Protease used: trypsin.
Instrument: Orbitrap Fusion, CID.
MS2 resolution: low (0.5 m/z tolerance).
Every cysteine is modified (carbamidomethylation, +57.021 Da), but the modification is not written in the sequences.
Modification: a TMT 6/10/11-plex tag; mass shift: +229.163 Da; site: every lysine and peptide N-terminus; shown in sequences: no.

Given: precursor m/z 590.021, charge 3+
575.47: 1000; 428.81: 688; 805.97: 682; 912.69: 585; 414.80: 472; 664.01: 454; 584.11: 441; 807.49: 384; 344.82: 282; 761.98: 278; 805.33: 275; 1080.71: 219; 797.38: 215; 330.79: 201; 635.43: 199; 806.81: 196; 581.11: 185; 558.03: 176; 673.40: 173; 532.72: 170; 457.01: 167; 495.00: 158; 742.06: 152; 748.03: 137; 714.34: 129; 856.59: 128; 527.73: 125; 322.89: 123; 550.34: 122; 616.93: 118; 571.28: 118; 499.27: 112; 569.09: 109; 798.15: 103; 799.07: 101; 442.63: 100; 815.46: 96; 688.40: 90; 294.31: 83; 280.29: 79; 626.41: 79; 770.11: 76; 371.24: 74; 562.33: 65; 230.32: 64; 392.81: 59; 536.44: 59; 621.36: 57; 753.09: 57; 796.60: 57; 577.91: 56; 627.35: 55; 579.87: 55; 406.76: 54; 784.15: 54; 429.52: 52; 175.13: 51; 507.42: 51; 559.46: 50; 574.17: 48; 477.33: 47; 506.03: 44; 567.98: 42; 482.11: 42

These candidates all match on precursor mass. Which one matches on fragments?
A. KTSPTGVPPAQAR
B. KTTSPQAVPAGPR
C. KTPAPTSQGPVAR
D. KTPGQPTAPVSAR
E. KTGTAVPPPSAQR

Pick C, KTPAPTSQGPVAR. Matched b and y ion counts: 7 for A, 6 for B, 22 for C, 9 for D and 7 for E.

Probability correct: 99%
Fragment assignments: {"y1": 175.13, "y5": 499.27, "y7": 714.34, "y8": 815.46, "y9": 912.69, "y9++": 457.01, "y11": 1080.71, "b1++": 294.31, "b2": 688.40, "b2++": 344.82, "b4": 856.59, "b4++": 428.81, "b5++": 477.33, "b6++": 527.73, "b7++": 571.28, "b8++": 635.43, "b9++": 664.01, "b11++": 761.98, "b8-H2O++": 626.41, "b11-H2O++": 753.09, "a1": 559.46, "b12++ or y8-H2O": 797.38, "p-H2O+++": 584.11}